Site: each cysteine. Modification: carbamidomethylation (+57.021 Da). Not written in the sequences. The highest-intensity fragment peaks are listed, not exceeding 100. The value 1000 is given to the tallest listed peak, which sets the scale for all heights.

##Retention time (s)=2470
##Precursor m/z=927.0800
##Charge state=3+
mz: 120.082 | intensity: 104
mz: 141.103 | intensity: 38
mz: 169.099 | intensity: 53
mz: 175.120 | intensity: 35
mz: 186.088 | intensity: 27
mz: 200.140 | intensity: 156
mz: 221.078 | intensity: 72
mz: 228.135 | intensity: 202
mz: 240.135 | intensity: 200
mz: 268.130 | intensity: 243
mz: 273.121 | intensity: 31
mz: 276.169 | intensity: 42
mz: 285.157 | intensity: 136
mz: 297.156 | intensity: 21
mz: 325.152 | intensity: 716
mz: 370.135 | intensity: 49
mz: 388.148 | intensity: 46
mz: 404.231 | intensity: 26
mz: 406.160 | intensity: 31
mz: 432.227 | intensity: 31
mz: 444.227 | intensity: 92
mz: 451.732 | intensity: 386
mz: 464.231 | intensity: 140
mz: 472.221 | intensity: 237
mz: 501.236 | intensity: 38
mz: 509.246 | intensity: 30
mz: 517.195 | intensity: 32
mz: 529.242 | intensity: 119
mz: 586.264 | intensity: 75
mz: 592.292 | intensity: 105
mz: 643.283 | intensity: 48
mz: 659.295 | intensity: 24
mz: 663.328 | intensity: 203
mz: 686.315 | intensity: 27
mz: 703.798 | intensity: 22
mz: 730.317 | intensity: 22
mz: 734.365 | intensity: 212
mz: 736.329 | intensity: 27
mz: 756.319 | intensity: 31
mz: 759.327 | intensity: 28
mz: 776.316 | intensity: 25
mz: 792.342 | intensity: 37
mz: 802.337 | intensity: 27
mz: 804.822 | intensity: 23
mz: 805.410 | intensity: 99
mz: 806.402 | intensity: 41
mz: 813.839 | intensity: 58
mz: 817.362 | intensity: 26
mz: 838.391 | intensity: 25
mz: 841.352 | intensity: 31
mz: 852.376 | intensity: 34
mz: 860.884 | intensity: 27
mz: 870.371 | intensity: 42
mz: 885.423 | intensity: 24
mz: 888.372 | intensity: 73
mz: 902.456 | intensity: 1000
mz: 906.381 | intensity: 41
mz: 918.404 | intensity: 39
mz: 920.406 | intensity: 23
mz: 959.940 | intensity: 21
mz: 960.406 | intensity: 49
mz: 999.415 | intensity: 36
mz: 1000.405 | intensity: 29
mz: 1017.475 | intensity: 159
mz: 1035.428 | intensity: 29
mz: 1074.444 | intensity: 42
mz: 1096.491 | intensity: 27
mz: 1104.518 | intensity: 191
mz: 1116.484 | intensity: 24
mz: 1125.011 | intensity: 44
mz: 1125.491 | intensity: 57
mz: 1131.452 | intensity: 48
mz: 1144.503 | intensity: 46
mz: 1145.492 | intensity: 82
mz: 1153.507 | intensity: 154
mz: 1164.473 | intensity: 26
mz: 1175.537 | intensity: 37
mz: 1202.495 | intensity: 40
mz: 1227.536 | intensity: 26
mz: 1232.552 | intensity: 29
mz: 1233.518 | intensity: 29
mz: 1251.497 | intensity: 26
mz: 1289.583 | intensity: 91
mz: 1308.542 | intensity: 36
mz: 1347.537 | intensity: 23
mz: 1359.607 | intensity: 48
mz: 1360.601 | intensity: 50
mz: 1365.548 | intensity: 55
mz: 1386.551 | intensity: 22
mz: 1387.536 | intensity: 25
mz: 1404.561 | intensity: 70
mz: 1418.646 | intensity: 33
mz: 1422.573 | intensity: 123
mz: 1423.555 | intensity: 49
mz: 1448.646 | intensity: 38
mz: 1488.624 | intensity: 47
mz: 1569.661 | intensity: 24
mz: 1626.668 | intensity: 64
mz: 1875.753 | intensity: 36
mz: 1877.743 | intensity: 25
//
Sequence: NLGFGGGSEENK[Acetyl]EEGGASDPAAAQGMTR (prob. 0.85) / [Acetyl]-NLGFGGGSEENKEEGGASDPAAAQGMTR (prob. 0.15)
The site of the modification is ambiguous.
Mods: acetylation on K12; Mass error: +1.1 ppm; Bond coverage: 16 of 27; Observed mass: 2778.218 Da; Residues the ladder does not order: N1-L2, G5-K12, G15-A17, G25-M26
Assignments (top candidate): immonium F (120.082), PA-28 internal (141.103), PA internal (169.099), y1 (175.120), QG internal (186.088), a2 (200.140), b2 (228.135), PAA internal (240.135), b3-17 (268.130), GGAS internal (273.121), y2 (276.169), b3 (285.157), a4 (404.231), b4 (432.227), y9(2+) (451.732), y4 (464.231), b5-17 (472.221), y10(2+) (509.246), b6-17 (529.242), b7-17 (586.264), y5 (592.292), y6 (663.328), y7 (734.365), b9-17 (802.337), y8 (805.410), y9-17 (885.423), y9 (902.456), y10 (1017.475), y11 (1104.518), b12 (1232.552), y14 (1289.583), y15 (1418.646)

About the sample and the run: Species of origin: Homo sapiens. enzyme=trypsin. Fragmented by HCD.